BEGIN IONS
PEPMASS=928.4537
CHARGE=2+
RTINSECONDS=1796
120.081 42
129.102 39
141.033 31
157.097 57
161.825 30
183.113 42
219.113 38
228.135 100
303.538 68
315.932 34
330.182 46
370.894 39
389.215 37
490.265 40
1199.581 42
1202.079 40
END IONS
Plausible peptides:
* GVAFAFDGINQM[+15.9949]VTNQK	90%
Matched intensity: 49%; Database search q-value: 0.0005; Order not fixed by the main ion series: G1-V2, F4-V13, N15-K17
Fragment matches:
120.081,immonium F
129.102,a2
157.097,b2
219.113,internal AF
228.135,b3
389.215,y3
490.265,y4

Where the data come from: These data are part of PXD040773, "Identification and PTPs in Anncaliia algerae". Organism: Anncaliia algerae. The study sought new polar tube proteins of the microsporidian Anncaliia algerae. Polar tubes were purified from germinated spores, and their proteins were extracted in three ways (total extract, SDS extract, and sequential SDS then DTT extract) and identified by LC-MS/MS. Sample conditions: material: purified polar tubes from germinated spores; extract: sequential extract: 2.5% SDS, then 2.5% SDS with 100 mM DTT. Digested with trypsin. Acquired on Q Exactive HF with HCD.